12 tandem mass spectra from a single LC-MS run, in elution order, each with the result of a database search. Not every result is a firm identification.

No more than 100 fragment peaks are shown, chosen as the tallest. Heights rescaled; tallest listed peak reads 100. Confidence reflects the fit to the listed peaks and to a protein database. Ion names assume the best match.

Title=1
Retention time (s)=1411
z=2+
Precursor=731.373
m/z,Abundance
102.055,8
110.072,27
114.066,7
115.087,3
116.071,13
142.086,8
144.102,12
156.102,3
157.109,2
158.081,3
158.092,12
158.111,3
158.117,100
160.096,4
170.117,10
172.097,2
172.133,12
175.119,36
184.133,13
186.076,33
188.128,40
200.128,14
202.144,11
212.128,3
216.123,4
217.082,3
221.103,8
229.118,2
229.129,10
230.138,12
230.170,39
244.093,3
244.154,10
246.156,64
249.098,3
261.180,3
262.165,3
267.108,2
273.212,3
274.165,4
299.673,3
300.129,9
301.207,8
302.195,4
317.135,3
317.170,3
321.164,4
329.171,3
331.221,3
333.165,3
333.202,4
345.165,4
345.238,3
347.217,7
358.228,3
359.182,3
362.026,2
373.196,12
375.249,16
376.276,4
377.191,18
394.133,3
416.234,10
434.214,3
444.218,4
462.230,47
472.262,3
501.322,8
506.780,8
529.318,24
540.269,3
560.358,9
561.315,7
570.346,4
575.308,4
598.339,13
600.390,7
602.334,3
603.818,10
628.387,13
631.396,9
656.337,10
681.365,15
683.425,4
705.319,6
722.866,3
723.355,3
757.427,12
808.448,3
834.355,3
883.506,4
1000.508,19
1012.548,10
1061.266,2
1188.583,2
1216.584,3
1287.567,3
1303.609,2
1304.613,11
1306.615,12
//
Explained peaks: 175.119 is y(1), 246.156 is y(2), 462.230 is y(4), 705.319 is y(6), 834.355 is y(7), 301.207 is b(1), 529.318 is b(2), 628.387 is b(3), 757.427 is b(4), 1000.508 is b(6), 1216.584 is b(8), 157.109 is y(1)-H2O, 158.092 is y(1)-NH3, 229.129 is y(2)-NH3, 444.218 is y(4)-H2O, 273.212 is a(1), 501.322 is a(2), 600.390 is a(3), 722.866 is p-NH3^2, 102.055 is immonium E, 230.170 is whole tag
Proposed peptides:
#1 [TMT6plex]-AK[Succinyl]VEQDSEAR (0.90)

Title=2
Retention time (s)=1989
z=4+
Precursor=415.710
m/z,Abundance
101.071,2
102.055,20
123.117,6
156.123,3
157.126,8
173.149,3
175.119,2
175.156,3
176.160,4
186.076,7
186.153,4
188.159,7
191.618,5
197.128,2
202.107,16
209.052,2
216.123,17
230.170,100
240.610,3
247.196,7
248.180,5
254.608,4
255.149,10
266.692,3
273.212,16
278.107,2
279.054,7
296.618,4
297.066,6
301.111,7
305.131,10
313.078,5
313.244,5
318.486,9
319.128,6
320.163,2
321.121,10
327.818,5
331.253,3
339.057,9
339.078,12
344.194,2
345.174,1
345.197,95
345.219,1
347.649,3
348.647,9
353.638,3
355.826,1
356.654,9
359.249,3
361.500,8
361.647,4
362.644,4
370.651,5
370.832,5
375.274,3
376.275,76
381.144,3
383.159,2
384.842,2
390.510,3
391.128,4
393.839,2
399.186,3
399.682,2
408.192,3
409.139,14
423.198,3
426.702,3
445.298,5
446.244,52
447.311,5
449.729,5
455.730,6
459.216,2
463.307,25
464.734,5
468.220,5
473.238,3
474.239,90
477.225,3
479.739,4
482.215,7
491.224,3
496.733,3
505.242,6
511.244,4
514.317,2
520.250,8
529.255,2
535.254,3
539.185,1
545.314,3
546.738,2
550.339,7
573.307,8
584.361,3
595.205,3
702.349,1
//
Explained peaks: 376.275 is y(1), 463.307 is y(2), 550.339 is y(3), 423.198 is y(5)^2, 479.739 is y(6)^2, 345.197 is b(1), 474.239 is b(2), 573.307 is b(3), 702.349 is b(4), 359.249 is y(1)-NH3, 445.298 is y(2)-H2O, 535.254 is y(7)-H2O^2, 446.244 is a(2), 545.314 is a(3), 391.128 is internal IQE[Cation:Ca]-H2O, 409.139 is internal IQE[Cation:Ca], 101.071 is immonium Q, 102.055 is immonium E, 230.170 is whole tag
Proposed peptides:
#1 [TMT6plex]-DEVEIQESSK[TMT6plex] and a calcium ion in place of two protons (+37.947 Da), position not fixed by the fragments (0.90)

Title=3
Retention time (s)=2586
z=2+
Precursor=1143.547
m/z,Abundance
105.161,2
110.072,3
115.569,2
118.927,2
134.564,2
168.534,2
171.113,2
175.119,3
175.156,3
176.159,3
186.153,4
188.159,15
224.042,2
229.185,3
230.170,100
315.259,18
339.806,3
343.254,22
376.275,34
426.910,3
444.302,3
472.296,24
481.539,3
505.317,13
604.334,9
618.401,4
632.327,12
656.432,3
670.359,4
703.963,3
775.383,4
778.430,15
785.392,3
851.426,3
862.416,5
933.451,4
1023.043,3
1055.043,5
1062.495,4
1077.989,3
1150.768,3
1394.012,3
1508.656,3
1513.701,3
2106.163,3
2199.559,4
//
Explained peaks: 376.275 is y(1), 505.317 is y(2), 618.401 is y(3), 778.430 is y(4), 343.254 is b(1), 472.296 is b(2), 632.327 is b(3), 775.383 is b(4), 862.416 is b(5), 933.451 is b(6), 1062.495 is b(7), 1508.656 is b(11), 315.259 is a(1), 444.302 is a(2), 604.334 is a(3), 230.170 is whole tag
Proposed peptides:
#1 [TMT6plex]-IEC[Carbamidomethyl]E[Methyl]SAETTEDC[Carbamidomethyl]IEK[TMT6plex] (0.90)

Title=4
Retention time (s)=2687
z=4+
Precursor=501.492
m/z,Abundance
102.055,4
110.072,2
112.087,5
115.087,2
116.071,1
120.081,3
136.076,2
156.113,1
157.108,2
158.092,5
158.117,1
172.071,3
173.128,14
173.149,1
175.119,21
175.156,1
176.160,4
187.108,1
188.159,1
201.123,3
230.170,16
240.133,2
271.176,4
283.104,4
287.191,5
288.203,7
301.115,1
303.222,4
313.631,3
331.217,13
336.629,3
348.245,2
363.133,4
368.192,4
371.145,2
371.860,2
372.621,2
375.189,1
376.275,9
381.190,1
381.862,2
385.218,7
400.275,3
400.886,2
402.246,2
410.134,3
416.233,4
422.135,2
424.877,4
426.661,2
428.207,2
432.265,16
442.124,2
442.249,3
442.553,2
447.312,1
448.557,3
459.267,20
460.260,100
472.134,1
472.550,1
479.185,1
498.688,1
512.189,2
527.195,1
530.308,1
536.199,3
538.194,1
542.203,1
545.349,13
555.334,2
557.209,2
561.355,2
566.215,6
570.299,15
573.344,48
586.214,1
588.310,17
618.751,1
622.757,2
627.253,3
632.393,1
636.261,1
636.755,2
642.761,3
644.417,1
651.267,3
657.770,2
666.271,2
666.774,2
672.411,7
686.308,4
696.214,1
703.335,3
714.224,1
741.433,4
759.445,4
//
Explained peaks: 175.119 is y(1), 288.203 is y(2), 402.246 is y(3), 459.267 is y(4), 588.310 is y(5), 703.335 is y(6), 479.185 is y(8)^2, 566.215 is y(10)^2, 622.757 is y(11)^2, 666.271 is y(12)^2, 331.217 is b(1), 460.260 is b(2), 573.344 is b(3), 672.411 is b(4), 759.445 is b(5), 157.108 is y(1)-H2O, 158.092 is y(1)-NH3, 271.176 is y(2)-NH3, 385.218 is y(3)-NH3, 570.299 is y(5)-H2O, 686.308 is y(6)-NH3, 426.661 is y(7)-H2O^2, 557.209 is y(10)-H2O^2, 442.249 is b(2)-H2O, 555.334 is b(3)-H2O, 741.433 is b(5)-H2O, 303.222 is a(1), 432.265 is a(2), 545.349 is a(3), 644.417 is a(4), 172.071 is internal GN, 173.128 is internal SI-CO, 187.108 is internal VS, 201.123 is internal SI, 283.104 is internal EGN-H2O, 301.115 is internal EGN, 375.189 is internal SISS, 102.055 is immonium E, 112.087 is immonium R-NH3, 230.170 is whole tag, 666.774 is y(12)^2 M+1
Proposed peptides:
#1 [TMT6plex]-TELVSISSSEDEGNLR and a calcium ion in place of two protons (+37.947 Da), position not fixed by the fragments (0.90)

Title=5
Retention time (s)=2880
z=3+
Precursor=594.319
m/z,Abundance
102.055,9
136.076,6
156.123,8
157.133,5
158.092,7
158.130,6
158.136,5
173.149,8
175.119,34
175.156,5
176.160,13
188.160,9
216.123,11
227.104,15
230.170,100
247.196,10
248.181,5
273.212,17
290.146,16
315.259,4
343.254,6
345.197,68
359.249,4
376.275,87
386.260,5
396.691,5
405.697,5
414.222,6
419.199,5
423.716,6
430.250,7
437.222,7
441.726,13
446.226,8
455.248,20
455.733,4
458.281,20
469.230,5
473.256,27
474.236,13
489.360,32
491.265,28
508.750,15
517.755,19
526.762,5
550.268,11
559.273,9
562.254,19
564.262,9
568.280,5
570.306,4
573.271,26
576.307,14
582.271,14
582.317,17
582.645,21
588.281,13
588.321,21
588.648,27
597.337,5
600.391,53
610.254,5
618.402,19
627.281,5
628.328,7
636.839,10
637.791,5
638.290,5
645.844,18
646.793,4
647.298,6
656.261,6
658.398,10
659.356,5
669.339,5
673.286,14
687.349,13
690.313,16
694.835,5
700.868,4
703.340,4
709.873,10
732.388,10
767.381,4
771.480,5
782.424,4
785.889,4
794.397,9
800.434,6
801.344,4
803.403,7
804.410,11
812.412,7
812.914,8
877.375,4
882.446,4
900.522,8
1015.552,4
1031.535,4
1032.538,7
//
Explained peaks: 376.275 is y(1), 489.360 is y(2), 618.402 is y(3), 882.446 is y(5), 441.726 is y(5)^2, 491.265 is y(6)^2, 597.337 is y(8)^2, 345.197 is b(1), 474.236 is b(2), 588.281 is b(3), 687.349 is b(4), 800.434 is b(5), 359.249 is y(1)-NH3, 600.391 is y(3)-H2O, 767.381 is y(4)-H2O, 645.844 is y(9)-NH3^2, 709.873 is y(10)-H2O^2, 669.339 is b(4)-H2O, 782.424 is b(5)-H2O, 659.356 is a(4), 588.648 is p-NH3^3, 102.055 is immonium E, 230.170 is whole tag
Proposed peptides:
#1 [TMT6plex]-DENVIVPEEIK[TMT6plex] with a calcium ion in place of two protons (+37.947 Da); the site is not settled (0.90)

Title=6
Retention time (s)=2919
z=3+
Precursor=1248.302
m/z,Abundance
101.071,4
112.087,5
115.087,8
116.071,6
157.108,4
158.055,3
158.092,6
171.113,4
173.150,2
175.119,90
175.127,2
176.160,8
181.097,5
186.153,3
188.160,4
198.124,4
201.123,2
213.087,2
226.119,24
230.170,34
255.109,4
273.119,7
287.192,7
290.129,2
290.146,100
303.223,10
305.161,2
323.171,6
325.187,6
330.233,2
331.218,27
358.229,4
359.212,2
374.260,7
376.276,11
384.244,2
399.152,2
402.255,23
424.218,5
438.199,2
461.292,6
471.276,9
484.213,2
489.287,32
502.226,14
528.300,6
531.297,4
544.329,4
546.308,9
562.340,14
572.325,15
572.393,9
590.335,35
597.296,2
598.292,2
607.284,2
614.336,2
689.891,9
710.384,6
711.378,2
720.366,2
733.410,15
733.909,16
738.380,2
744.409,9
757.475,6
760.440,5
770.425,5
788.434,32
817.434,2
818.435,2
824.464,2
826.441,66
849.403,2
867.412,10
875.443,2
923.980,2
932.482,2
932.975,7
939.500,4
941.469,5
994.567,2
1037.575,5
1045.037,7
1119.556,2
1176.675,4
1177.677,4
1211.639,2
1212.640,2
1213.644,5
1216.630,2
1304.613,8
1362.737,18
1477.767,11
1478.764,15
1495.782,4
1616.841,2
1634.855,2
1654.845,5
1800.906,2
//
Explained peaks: 175.119 is y(1), 290.146 is y(2), 502.226 is y(4), 689.891 is y(12)^2, 733.410 is y(13)^2, 826.441 is y(15)^2, 932.482 is y(17)^2, 1045.037 is y(19)^2, 331.218 is b(1), 402.255 is b(2), 489.287 is b(3), 590.335 is b(4), 788.434 is b(6), 1211.639 is b(10), 1654.845 is b(15), 157.108 is y(1)-H2O, 158.092 is y(1)-NH3, 273.119 is y(2)-NH3, 484.213 is y(4)-H2O, 1037.575 is y(9)-NH3, 1634.855 is y(15)-NH3, 817.434 is y(15)-H2O^2, 875.443 is y(16)-NH3^2, 384.244 is b(2)-H2O, 471.276 is b(3)-H2O, 572.325 is b(4)-H2O, 770.425 is b(6)-H2O, 303.223 is a(1), 374.260 is a(2), 461.292 is a(3), 562.340 is a(4), 760.440 is a(6), 171.113 is internal VA, 198.124 is internal PQ-CO, 201.123 is internal SL, 213.087 is internal PN[Deamidated], 226.119 is internal PQ, 323.171 is internal PPQ, 325.187 is internal PQV, 399.152 is internal PN[Deamidated]GE, 424.218 is internal TPPQ, 438.199 is internal PQPN[Deamidated], 101.071 is immonium Q, 112.087 is immonium R-NH3, 230.170 is whole tag, 733.909 is y(13)^2 M+1, 1212.640 is b(10) M+1
Proposed peptides:
#1 [TMT6plex]-TASTPTPPQTGGSLEPQPN[Deamidated]GESPQVAVIIRPDDR (0.40)

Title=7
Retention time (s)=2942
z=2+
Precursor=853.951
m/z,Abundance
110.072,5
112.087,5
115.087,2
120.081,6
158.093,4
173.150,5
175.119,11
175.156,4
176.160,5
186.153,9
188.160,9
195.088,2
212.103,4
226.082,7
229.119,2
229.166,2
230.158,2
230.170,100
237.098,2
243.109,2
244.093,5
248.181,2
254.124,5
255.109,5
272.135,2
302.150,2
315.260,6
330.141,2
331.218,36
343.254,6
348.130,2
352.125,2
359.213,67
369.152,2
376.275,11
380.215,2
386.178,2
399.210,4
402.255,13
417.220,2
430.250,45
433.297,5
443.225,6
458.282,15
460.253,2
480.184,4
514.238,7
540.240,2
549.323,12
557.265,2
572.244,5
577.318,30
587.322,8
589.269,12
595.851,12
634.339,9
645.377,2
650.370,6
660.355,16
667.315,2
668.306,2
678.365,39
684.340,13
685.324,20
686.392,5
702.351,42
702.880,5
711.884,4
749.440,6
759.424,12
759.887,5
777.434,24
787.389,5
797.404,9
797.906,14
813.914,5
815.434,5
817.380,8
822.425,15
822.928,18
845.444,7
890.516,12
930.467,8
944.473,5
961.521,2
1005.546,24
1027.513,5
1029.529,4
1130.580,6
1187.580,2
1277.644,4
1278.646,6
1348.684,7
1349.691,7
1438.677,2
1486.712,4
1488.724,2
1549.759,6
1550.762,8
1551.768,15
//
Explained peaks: 460.253 is y(4), 702.351 is y(6), 817.380 is y(7), 930.467 is y(8), 1029.529 is y(9), 1130.580 is y(10), 1277.644 is y(11), 1348.684 is y(12), 359.213 is b(1), 430.250 is b(2), 577.318 is b(3), 678.365 is b(4), 777.434 is b(5), 890.516 is b(6), 1005.546 is b(7), 759.887 is b(11)^2, 443.225 is y(4)-NH3, 557.265 is y(5)-NH3, 684.340 is y(6)-H2O, 685.324 is y(6)-NH3, 660.355 is b(4)-H2O, 759.424 is b(5)-H2O, 331.218 is a(1), 402.255 is a(2), 549.323 is a(3), 650.370 is a(4), 749.440 is a(5), 229.119 is internal ID, 243.109 is internal QN, 244.093 is internal DQ, 272.135 is internal RD, 386.178 is internal NRD, 399.210 is internal QNR, 514.238 is internal DQNR, 112.087 is immonium R-NH3, 120.081 is immonium F, 230.170 is whole tag, 1278.646 is y(11) M+1, 1349.691 is y(12) M+1
Proposed peptides:
#1 [TMT6plex]-EAFTVIDQNRDGI (0.99)

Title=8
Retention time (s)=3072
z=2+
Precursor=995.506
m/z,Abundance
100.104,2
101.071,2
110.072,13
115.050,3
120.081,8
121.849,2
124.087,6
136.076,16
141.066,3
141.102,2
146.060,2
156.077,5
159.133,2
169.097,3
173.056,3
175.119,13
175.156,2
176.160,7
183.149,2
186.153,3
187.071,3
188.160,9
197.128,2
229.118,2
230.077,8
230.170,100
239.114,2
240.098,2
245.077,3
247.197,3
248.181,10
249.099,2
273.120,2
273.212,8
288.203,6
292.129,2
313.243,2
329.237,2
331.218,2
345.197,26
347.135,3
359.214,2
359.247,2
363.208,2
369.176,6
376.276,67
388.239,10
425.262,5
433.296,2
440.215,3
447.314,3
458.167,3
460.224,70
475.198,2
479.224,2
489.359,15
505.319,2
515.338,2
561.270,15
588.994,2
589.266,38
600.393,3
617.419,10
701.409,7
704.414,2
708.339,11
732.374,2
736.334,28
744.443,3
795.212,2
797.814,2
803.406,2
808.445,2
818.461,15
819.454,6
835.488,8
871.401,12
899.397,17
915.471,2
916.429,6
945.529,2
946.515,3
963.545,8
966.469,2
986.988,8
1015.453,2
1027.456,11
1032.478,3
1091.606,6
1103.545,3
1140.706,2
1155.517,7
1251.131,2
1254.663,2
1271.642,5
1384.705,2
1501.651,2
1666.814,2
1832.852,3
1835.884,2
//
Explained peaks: 376.276 is y(1), 489.359 is y(2), 617.419 is y(3), 835.488 is y(4), 963.545 is y(5), 1091.606 is y(6), 1254.663 is y(7), 345.197 is b(1), 460.224 is b(2), 589.266 is b(3), 736.334 is b(4), 899.397 is b(5), 1027.456 is b(6), 1155.517 is b(7), 1501.651 is b(9), 359.247 is y(1)-NH3, 600.393 is y(3)-NH3, 818.461 is y(4)-NH3, 946.515 is y(5)-NH3, 1384.705 is y(8)-NH3, 561.270 is a(3), 708.339 is a(4), 871.401 is a(5), 986.988 is p-NH3^2, 245.077 is internal DE, 292.129 is internal YQ, 347.135 is internal QW[Dioxidation], 101.071 is immonium Q, 120.081 is immonium F, 136.076 is immonium Y, 230.170 is whole tag
Proposed peptides:
#1 [TMT6plex]-DDEFYQQW[Dioxidation]QLK[TMT6plex] (0.90)

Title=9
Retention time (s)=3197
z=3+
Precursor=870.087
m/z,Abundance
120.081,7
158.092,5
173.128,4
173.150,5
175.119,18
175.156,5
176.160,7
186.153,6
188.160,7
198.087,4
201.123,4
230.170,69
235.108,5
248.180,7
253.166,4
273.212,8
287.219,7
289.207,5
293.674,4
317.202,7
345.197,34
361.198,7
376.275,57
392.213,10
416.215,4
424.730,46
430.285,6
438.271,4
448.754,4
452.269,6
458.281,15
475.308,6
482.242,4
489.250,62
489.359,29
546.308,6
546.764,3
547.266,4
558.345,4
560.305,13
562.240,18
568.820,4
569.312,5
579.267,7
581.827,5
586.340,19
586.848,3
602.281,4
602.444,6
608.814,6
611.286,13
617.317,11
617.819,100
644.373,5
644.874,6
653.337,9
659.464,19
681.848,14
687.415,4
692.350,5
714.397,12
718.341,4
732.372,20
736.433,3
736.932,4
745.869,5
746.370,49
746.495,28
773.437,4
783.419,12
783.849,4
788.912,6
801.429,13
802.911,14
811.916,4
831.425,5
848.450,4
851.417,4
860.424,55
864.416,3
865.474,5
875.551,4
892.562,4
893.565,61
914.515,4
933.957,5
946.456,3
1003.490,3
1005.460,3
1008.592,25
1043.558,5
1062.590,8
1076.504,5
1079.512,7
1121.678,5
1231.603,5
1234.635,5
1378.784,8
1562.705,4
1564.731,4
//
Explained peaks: 175.119 is y(1), 361.198 is y(2), 579.267 is y(3), 848.450 is y(5), 424.730 is y(5)^2, 482.242 is y(6)^2, 546.764 is y(7)^2, 611.286 is y(8)^2, 345.197 is b(1), 458.281 is b(2), 586.340 is b(3), 714.397 is b(4), 801.429 is b(5), 914.515 is b(6), 1043.558 is b(7), 158.092 is y(1)-NH3, 562.240 is y(3)-NH3, 718.341 is y(4)-NH3, 831.425 is y(5)-NH3, 416.215 is y(5)-NH3^2, 946.456 is y(6)-NH3, 602.281 is y(8)-H2O^2, 569.312 is b(3)-NH3, 783.419 is b(5)-H2O, 317.202 is a(1), 430.285 is a(2), 558.345 is a(3), 773.437 is a(5), 864.416 is p-NH3^3, 230.170 is whole tag, 547.266 is y(7)^2 M+1
Proposed peptides:
#1 [TMT6plex]-DLQQSIEAASDEEDLRW[Dioxidation]WR (0.85)
#2 [TMT6plex]-DLQQSIEAASDEEDLRWW[Dioxidation]R (0.05)
The site of the modification is ambiguous.

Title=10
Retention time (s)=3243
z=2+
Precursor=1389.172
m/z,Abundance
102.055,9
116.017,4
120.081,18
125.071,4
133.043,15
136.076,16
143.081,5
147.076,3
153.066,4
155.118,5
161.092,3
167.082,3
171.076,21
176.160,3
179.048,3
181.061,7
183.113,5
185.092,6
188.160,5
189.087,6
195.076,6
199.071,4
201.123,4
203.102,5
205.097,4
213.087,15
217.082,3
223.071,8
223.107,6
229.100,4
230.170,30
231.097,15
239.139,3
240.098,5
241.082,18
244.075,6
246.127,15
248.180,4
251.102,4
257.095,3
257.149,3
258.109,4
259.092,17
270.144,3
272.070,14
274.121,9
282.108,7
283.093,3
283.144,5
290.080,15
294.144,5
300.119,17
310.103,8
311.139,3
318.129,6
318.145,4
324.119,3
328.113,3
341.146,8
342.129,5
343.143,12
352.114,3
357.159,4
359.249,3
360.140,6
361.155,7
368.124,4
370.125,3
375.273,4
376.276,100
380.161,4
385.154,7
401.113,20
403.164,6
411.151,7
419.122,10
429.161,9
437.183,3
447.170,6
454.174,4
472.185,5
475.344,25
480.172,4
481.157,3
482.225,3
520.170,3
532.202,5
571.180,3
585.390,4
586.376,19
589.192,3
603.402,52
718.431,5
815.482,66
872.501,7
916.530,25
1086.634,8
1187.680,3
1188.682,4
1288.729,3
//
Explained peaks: 376.276 is y(1), 475.344 is y(2), 603.402 is y(3), 718.431 is y(4), 815.482 is y(5), 916.530 is y(6), 1086.634 is y(8), 1187.680 is y(9), 1288.729 is y(10), 189.087 is b(2), 318.129 is b(3), 447.170 is b(4), 359.249 is y(1)-NH3, 585.390 is y(3)-H2O, 586.376 is y(3)-NH3, 171.076 is b(2)-H2O, 300.119 is b(3)-H2O, 429.161 is b(4)-H2O, 589.192 is b(5)-H2O, 161.092 is a(2), 183.113 is internal LS-H2O, 185.092 is internal PD-CO, 199.071 is internal SE-H2O, 201.123 is internal LS, 203.102 is internal TT, 205.097 is internal FG, 213.087 is internal PD, 217.082 is internal SE, 223.107 is internal SY-CO, 231.097 is internal TE, 241.082 is internal EE-H2O, 246.127 is internal C[Carbamidomethyl]L-CO, 251.102 is internal SY, 259.092 is internal EE, 272.070 is internal EC[Carbamidomethyl]-H2O, 274.121 is internal C[Carbamidomethyl]L, 283.144 is internal YF-CO, 290.080 is internal EC[Carbamidomethyl], 311.139 is internal YF, 341.146 is internal PDQ, 342.129 is internal TEE-H2O, 343.143 is internal C[Carbamidomethyl]LS-H2O, 360.140 is internal TEE, 361.155 is internal C[Carbamidomethyl]LS, 385.154 is internal EC[Carbamidomethyl]L-H2O, 401.113 is internal EEC[Carbamidomethyl]-H2O, 403.164 is internal EC[Carbamidomethyl]L, 419.122 is internal EEC[Carbamidomethyl], 520.170 is internal TEEC[Carbamidomethyl], 102.055 is immonium E, 120.081 is immonium F, 133.043 is immonium C(cam), 136.076 is immonium Y, 230.170 is whole tag, 1188.682 is y(9) M+1
Proposed peptides:
#1 STEEC[Carbamidomethyl]LSYFGVSETTGLTPDQVK[TMT6plex] (0.99)

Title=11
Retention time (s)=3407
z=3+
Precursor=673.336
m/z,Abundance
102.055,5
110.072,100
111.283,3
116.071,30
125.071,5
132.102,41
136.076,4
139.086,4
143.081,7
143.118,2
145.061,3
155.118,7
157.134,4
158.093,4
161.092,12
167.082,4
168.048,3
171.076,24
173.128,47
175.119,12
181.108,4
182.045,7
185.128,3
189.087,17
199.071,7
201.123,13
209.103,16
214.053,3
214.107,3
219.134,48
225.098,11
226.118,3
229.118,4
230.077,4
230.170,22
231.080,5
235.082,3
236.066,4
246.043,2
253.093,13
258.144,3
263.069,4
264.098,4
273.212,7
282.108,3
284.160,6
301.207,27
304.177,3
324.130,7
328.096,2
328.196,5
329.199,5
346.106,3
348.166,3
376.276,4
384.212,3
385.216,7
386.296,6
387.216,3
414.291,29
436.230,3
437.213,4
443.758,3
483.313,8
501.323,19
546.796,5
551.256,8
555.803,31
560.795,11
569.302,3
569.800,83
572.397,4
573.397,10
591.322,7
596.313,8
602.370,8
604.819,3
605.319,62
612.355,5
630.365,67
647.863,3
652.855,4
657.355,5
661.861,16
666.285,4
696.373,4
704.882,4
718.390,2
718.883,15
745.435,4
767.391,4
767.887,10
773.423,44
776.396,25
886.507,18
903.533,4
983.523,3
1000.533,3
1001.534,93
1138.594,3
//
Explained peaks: none made
Proposed peptides: unknown

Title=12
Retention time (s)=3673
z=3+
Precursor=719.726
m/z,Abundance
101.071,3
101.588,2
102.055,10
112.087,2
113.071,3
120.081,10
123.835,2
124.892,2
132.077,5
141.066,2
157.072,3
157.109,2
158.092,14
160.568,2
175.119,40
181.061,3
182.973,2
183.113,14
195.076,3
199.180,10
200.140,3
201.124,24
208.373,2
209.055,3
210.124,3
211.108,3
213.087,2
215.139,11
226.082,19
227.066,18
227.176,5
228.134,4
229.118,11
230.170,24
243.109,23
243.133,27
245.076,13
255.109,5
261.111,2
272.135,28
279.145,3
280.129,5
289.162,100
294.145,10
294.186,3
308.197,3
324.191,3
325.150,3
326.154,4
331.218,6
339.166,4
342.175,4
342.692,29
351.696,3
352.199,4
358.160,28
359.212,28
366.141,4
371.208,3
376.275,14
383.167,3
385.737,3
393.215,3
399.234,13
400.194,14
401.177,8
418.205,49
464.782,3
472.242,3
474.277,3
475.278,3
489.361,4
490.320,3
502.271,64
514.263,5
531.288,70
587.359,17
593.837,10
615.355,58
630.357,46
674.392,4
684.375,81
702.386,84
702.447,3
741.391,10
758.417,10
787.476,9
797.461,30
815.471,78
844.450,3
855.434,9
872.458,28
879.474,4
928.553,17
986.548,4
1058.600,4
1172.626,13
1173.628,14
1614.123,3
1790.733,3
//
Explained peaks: 175.119 is y(1), 289.162 is y(2), 418.205 is y(3), 531.288 is y(4), 630.357 is y(5), 758.417 is y(6), 872.458 is y(7), 359.212 is b(1), 502.271 is b(2), 615.355 is b(3), 702.386 is b(4), 815.471 is b(5), 928.553 is b(6), 1172.626 is b(8), 157.109 is y(1)-H2O, 158.092 is y(1)-NH3, 272.135 is y(2)-NH3, 400.194 is y(3)-H2O, 401.177 is y(3)-NH3, 514.263 is y(4)-NH3, 741.391 is y(6)-NH3, 855.434 is y(7)-NH3, 684.375 is b(4)-H2O, 797.461 is b(5)-H2O, 331.218 is a(1), 474.277 is a(2), 587.359 is a(3), 674.392 is a(4), 787.476 is a(5), 183.113 is internal IS-H2O, 199.180 is internal LL-CO, 200.140 is internal LN-CO, 201.124 is internal IS, 215.139 is internal LE-CO, 227.066 is internal ED-H2O, 227.176 is internal LL, 228.134 is internal LN, 229.118 is internal DL, 243.109 is internal NQ, 243.133 is internal LE, 245.076 is internal ED, 342.175 is internal NQV, 358.160 is internal LED, 101.071 is immonium Q, 102.055 is immonium E, 112.087 is immonium R-NH3, 230.170 is whole tag, 1173.628 is b(8) M+1
Proposed peptides:
#1 [TMT6plex]-EE[Methyl]ISLLEDLNQVIENR (0.90)

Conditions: Origin (species): Mus musculus. Sample conditions: strain: C57BL/6 background; material: tibialis anterior muscle; health: mixed: healthy and Duchenne muscular dystrophy models; time: 16 weeks of age; multiplexed genotypes: wild type, mdx, mdx52 (3 mice each); fraction: IEF fraction 14. Enzyme: trypsin. MS instrument: Q Exactive | fragmentation: HCD.